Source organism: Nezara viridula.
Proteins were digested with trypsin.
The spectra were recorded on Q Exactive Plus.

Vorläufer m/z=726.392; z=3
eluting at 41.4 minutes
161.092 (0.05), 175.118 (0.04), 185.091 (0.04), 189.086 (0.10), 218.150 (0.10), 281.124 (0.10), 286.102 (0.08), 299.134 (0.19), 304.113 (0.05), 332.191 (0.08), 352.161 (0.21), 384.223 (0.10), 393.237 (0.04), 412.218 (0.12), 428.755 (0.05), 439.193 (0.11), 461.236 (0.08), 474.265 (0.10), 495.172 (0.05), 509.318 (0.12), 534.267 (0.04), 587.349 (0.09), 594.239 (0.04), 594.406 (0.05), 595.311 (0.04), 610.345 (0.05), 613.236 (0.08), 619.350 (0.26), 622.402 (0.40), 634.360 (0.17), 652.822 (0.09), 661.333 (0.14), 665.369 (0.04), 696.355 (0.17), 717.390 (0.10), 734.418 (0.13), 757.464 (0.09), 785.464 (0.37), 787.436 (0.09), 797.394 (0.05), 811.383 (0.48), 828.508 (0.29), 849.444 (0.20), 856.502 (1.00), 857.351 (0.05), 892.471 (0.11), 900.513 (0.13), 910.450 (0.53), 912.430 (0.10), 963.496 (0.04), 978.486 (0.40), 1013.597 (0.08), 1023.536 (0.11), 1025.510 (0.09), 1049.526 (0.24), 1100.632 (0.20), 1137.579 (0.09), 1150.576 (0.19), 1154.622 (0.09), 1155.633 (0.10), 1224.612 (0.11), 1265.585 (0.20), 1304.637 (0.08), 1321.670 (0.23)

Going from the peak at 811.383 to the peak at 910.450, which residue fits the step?
Gap: 99.067 | Match: valine (V) | Residue mass: 99.068

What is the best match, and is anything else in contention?
  GRPVVLYAPSNLVDTYDVAK [0.99]

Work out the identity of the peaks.
218.150 (y2), 595.311 (y5), 696.355 (y6), 811.383 (y7), 910.450 (y8), 1023.536 (y9), 1137.579 (y10), 1224.612 (y11), 1321.670 (y12), 661.333 (y12(2+)), 509.318 (b5), 622.402 (b6), 785.464 (b7), 393.237 (b7(2+)), 856.502 (b8), 428.755 (b8(2+)), 1154.622 (b11), 634.360 (b12(2+)), 1304.637 (y12-NH3), 652.822 (y12-NH3(2+)), 594.406 (a6), 828.508 (a8), 185.091 (int(PS)), 281.124 (int(PSN-H2O)), 299.134 (int(PSN)), 412.218 (int(PSNL)), 495.172 (int(DTYD)), 1155.633 (b11 M+1)

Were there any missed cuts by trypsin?
No, none.

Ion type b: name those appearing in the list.
b5, b6, b7, b8, b11 and b12.

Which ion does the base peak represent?
The peak at m/z 856.502 is b8: the first 8 residues (GRPVVLYA), charge 1+.